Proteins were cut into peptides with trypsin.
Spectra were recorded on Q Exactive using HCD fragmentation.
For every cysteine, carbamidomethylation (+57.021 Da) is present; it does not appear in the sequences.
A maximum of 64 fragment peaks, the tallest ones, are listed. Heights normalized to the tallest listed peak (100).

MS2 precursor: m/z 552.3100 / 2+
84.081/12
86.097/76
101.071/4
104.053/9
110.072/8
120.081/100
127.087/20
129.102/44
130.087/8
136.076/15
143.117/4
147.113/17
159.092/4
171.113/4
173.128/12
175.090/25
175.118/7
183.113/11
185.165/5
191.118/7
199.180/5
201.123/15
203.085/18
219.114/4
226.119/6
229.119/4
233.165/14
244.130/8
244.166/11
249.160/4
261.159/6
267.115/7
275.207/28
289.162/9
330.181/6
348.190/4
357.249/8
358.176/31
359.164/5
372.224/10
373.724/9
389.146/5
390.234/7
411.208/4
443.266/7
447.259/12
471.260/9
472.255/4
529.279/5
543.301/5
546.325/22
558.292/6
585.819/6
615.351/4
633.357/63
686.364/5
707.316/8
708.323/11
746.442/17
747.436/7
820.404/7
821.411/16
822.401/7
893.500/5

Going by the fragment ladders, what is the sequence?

The neutral mass of the precursor (m/z 552.3100, 2+) is 1102.605 Da.

y-ion series, C-terminus onward, starting at 19.018 (water plus a proton):
y1 147.113: +128.095 = K
y2 275.207: +128.094 = K
y3 390.234: +115.027 = D
y(n) 546.325: +156.091 = a gap that fits R, or G + V (order open)
y(n) 633.357: +87.032 = S
y(n) 746.442: +113.085 = L/I
y(n) 893.500: +147.058 = F
The gap from the last y ion to the whole peptide (MH+) is 210.11, which corresponds to a stretch of undetermined residues

From the N-terminus, the b series, with one proton (1.007) as its origin:
b(n) 358.176: +357.169 = a stretch of undetermined residues
b(n) 471.260: +113.084 = L/I
b(n) 558.292: +87.032 = S

Together the steps give [210.11]FLS[156.091]DKK, with each open stretch written as its mass. I and L are not distinguished.

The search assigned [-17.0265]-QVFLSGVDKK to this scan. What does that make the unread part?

[-17.0265]-QV weighs 210.100, for the gap of 210.11.
GV weighs 156.090, for the gap of 156.091.
The peptide's calculated mass is 1102.602 Da.

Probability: 99%
Fragment matches:
immonium F	120.081
immonium L/I	86.097
y6	633.357
y1-H2O	129.102
b3	358.176
y2	275.207
y5	546.325
y1	147.113
y7	746.442
LS internal	201.123
FL-CO internal	233.165
immonium K-NH3	84.081
y8^2+	447.259
LS-CO internal	173.128
a2	183.113
y3-H2O	372.224
b4	471.260
y7^2+	373.724
y1-NH3	130.087
DK internal	244.130
a4	443.266
y3	390.234
a3	330.181
FL internal	261.159
b5	558.292
y8	893.500
p-H2O^2+	543.301
y6-H2O	615.351
FLS internal	348.190
immonium Q	101.071